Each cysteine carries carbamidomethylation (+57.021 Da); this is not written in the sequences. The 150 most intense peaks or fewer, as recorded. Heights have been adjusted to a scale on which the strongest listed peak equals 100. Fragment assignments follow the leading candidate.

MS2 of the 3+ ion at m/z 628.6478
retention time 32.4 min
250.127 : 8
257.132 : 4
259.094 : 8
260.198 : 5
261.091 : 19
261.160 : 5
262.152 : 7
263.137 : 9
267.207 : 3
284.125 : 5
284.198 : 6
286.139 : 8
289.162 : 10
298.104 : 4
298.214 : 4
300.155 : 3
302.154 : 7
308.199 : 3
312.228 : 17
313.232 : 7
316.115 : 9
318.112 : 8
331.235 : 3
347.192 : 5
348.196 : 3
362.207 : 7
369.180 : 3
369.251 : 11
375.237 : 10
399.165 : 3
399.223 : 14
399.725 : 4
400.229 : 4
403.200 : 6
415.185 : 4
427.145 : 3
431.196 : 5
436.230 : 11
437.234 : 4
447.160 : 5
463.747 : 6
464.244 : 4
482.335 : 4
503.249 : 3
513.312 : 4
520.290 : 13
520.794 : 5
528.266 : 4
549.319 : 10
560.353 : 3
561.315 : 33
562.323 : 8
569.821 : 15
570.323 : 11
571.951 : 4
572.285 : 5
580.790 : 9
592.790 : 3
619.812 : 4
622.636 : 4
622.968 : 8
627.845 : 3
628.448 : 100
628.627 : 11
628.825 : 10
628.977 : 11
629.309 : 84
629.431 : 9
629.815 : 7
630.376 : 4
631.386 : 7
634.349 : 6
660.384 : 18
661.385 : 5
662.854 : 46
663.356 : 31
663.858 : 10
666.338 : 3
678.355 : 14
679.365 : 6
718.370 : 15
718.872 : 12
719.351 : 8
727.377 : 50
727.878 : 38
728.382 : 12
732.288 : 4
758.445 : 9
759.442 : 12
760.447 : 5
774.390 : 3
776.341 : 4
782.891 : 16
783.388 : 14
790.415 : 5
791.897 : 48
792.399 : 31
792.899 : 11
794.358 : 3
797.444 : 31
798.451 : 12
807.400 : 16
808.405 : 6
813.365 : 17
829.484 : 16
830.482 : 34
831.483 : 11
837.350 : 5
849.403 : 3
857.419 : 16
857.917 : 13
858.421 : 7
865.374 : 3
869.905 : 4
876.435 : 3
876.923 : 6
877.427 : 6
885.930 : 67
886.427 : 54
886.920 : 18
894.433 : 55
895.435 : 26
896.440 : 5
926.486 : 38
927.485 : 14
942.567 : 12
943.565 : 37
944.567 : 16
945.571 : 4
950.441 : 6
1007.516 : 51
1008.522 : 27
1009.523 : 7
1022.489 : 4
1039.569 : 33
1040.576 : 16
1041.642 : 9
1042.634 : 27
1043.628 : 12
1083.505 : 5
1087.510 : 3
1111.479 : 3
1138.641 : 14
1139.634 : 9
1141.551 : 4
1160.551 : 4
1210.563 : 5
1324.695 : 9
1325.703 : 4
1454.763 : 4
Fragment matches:
mz,ion
259.094,internal EE
261.091,internal ME
262.152,y2
286.139,internal GEV
298.104,internal EEG-H2O
302.154,b3
316.115,internal EEG
318.112,internal GME
375.237,y3
399.223,y6 2+
399.725,y6 2+ 13C
400.229,y6 2+ 13C2
403.200,a4
415.185,internal EGEV
431.196,b4
463.747,y7 2+
464.244,y7 2+ 13C
520.290,y8 2+
520.794,y8 2+ 13C
528.266,y13 3+
561.315,y4
562.323,y4 13C
569.821,y9 2+
570.323,y9 2+ 13C
571.951,y14 3+
572.285,y14 3+ 13C
634.349,y10 2+
660.384,y5
661.385,y5 13C
662.854,y11 2+
663.356,y11 2+ 13C
663.858,y11 2+ 13C2
718.370,y12-H2O 2+
718.872,y12-H2O 2+ 13C
727.377,y12 2+
727.878,y12 2+ 13C
728.382,y12 2+ 13C2
782.891,y13-H2O 2+
783.388,y13-H2O 2+ 13C
791.897,y13 2+
792.399,y13 2+ 13C
792.899,y13 2+ 13C2
797.444,y6
798.451,y6 13C
857.419,y14 2+
857.917,y14 2+ 13C
858.421,y14 2+ 13C2
876.923,y15-H2O 2+
877.427,y15-H2O 2+ 13C
885.930,y15 2+
886.427,y15 2+ 13C
926.486,y7
927.485,y7 13C
1039.569,y8
1040.576,y8 13C
1087.510,b10
1138.641,y9
1324.695,y11
1325.703,y11 13C
Putative peptide: LGMEEGEVIEHVWLSR
Confidence in the match: 99%
Modifications: none | Protein: Protein translocase subunit SecA (secA, Q1D1H8) | Organism: Myxococcus xanthus
Apparently also in the isolation window: TFLSEELFGGR, 2+, precursor 628.32. Ions: y3 289.162, b3 362.207, y4 436.230, y5 549.319, y6 678.355, y7 807.400, y8 894.433, y9 1007.516

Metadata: The biological material was derived from Myxococcus xanthus DK 1622. Sample conditions: strain: DK1622 background; material: cells. The enzyme used for digestion was trypsin. Acquisition details: instrument Orbitrap Exploris 480, fragmentation HCD.